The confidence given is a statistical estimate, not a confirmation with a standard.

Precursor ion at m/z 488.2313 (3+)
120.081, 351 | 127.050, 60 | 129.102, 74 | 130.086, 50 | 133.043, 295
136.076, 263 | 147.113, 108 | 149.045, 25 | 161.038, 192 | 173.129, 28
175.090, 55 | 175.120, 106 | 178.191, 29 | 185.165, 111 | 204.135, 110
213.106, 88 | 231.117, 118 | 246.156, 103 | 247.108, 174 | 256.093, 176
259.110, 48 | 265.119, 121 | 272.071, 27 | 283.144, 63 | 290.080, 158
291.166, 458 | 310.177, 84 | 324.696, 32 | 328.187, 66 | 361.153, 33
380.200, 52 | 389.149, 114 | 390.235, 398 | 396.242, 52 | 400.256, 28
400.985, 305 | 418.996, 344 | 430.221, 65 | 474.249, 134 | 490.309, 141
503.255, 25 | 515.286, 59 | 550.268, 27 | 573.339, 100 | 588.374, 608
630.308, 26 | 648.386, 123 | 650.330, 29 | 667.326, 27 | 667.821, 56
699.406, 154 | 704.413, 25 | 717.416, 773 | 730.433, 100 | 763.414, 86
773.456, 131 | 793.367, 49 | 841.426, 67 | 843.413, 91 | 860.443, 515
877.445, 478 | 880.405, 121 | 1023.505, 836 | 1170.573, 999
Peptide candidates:
- EYFYTREPMAR: 99%
PTMs: none | Elemental formula: C66H95N17O19S | Calculated monoisotopic mass: 1461.6711 Da | Error: +0.7 ppm | Share of listed intensity explained: 34% | Backbone bonds with an ion: 8 of 10 | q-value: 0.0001 | Precursor neutral mass: 1461.672 Da
Peak labels:
120.081 immonium F
136.076 immonium Y
175.120 y1
246.156 y2
265.119 a2
380.200 y6²⁺
474.249 y4
503.255 y8-H2O²⁺
667.326 y10²⁺
843.413 y7-NH3
860.443 y7
1023.505 y8
1170.573 y9

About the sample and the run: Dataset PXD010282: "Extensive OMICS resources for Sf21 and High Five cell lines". Organisms in this study: Spodoptera frugiperda and Trichoplusia ni. Sample conditions: strain: High Five; material: cells; extract: tryptic peptides, high pH reversed-phase prefractionated; method: MaxQuant Andromeda peak list, HCD FTMS. Peptides were generated by digestion with trypsin. Note that fragments of known charge are reported as if singly charged.